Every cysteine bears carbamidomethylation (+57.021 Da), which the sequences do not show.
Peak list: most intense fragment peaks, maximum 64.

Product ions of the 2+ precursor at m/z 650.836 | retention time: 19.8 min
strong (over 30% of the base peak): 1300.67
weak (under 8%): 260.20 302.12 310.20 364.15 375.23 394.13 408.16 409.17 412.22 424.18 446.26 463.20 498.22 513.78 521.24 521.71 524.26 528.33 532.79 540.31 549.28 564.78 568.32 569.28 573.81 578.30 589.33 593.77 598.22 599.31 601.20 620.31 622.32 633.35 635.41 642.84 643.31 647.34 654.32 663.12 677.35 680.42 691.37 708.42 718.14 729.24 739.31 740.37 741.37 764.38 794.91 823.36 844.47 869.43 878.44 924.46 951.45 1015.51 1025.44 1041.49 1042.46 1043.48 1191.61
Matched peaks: 260.20 = y2 +LK | 375.23 = y3 +D | 1015.51 = y9 | 568.32 = b5 | 740.37 = b7 +GD | 1041.49 = b9 +WD | 521.24 = b9²⁺ | 569.28 = b10-NH3²⁺ | 1300.67 = precursor
Match: ERPGKGDWDLK
Posterior probability: 90%
PTMs: none; Calculated mass: 1299.6571 Da; Explained intensity: 55%; Bonds covered: 5 of 10; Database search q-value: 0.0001; Source protein: Bifunctional glutamine synthetase adenylyltransferase/adenylyl-removing enzyme (glnE, Q9A4S7); Location: 856-866; Protein's organism: Caulobacter vibrioides; Order not fixed by the main ion series: E1-R2, P3-K5, G6-D7, L10-K11

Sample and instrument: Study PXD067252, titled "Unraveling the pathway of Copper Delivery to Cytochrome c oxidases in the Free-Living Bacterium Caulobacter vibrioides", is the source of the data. Species of origin: Caulobacter vibrioides NA1000. Peptides were generated by digestion with trypsin. Spectra were acquired on timsTOF Pro.